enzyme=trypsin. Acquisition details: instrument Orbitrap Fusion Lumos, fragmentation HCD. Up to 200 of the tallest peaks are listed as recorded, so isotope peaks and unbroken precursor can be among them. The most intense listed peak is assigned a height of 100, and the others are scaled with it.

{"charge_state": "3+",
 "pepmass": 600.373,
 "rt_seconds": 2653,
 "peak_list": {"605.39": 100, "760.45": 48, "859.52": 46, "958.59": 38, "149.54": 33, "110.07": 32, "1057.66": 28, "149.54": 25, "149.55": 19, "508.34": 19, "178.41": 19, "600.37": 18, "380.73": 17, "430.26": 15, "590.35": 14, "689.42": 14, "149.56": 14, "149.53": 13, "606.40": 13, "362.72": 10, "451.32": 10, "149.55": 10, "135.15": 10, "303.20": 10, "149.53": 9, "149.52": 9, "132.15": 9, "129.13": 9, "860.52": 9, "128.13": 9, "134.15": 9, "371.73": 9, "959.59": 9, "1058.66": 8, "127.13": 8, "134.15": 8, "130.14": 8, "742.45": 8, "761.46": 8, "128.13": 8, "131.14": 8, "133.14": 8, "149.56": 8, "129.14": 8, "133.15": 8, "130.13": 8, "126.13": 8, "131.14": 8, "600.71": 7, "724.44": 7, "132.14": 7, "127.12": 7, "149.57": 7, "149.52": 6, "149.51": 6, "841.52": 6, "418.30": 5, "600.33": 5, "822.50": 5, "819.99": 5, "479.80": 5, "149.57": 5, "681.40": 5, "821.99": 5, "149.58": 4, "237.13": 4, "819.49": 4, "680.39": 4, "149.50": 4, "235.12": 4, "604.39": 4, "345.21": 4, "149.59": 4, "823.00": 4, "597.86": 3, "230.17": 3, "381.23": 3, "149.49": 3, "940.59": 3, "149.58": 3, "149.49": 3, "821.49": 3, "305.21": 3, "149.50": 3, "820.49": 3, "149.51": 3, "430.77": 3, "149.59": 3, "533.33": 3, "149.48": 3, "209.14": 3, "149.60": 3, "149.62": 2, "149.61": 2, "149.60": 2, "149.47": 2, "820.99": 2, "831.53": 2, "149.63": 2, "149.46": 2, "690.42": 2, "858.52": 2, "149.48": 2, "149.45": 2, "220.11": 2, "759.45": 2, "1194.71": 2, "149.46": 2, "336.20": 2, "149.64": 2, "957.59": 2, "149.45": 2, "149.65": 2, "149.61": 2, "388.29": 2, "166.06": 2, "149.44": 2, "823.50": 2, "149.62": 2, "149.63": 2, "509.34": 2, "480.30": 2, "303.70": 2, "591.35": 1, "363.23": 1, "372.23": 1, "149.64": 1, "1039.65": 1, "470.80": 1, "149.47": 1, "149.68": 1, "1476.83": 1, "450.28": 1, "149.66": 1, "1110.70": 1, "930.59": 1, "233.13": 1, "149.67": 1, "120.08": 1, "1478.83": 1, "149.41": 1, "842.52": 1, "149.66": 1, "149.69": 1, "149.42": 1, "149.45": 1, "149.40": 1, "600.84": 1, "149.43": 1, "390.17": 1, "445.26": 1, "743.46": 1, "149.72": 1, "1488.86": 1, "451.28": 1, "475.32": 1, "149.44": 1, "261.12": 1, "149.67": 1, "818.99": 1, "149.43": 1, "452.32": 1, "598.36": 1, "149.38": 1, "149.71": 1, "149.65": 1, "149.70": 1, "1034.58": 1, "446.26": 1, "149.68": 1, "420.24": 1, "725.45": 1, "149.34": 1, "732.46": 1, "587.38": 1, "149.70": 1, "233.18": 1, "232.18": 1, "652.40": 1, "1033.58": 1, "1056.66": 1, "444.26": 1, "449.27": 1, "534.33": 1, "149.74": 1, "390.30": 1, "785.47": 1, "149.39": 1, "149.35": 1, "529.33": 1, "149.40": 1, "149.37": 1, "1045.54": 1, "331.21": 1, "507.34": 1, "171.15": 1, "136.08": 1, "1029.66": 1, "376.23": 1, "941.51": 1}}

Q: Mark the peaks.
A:
451.32 → y1 +K[+304.2071]
508.34 → y2 +G
605.39 → y3 +P
303.20 → y3^2
742.45 → y4 +H
371.73 → y4^2
841.52 → y5 +V
940.59 → y6 +V
470.80 → y6^2
1039.65 → y7 +V
1110.70 → y8 +A
418.30 → b1 +[+304.2071]-L
475.32 → b2 +G
590.35 → b3 +D
689.42 → b4 +V
760.45 → b5 +A
859.52 → b6 +V
958.59 → b7 +V
1057.66 → b8 +V
1194.71 → b9 +H
597.86 → b9^2
587.38 → y3-H2O
724.44 → y4-H2O
390.30 → a1
732.46 → a5
831.53 → a6
930.59 → a7
1029.66 → a8
600.37 → precursor^3
209.14 → int. VH-CO
235.12 → int. HP
237.13 → int. VH
336.20 → int. VVH
110.07 → immonium H
305.21 → cleaved tag
126.13 → reporter
127.12 → reporter
127.13 → reporter
128.13 → reporter
128.13 → reporter
129.13 → reporter
129.14 → reporter
130.13 → reporter
130.14 → reporter
131.14 → reporter
131.14 → reporter
132.14 → reporter
132.15 → reporter
133.14 → reporter
133.15 → reporter
134.15 → reporter
134.15 → reporter
135.15 → reporter
303.70 → y3^2 M+1
372.23 → y4^2 M+1
452.32 → y1 M+1
509.34 → y2 M+1
591.35 → b3 M+1
598.36 → b9^2 M+1
600.71 → precursor^3 M+1
606.40 → y3 M+1
690.42 → b4 M+1
725.45 → y4-H2O M+1
743.46 → y4 M+1
761.46 → b5 M+1
842.52 → y5 M+1
860.52 → b6 M+1
959.59 → b7 M+1
1058.66 → b8 M+1

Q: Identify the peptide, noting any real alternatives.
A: [+304.2071]-LGDVAVVVHPGK[+304.2071] - high

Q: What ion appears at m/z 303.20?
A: Peak m/z 303.20 -> y3^2: the last 3 residues (PGK), charge 2+.

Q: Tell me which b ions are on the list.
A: b1, b2, b3, b4, b5, b6, b7, b8 and b9.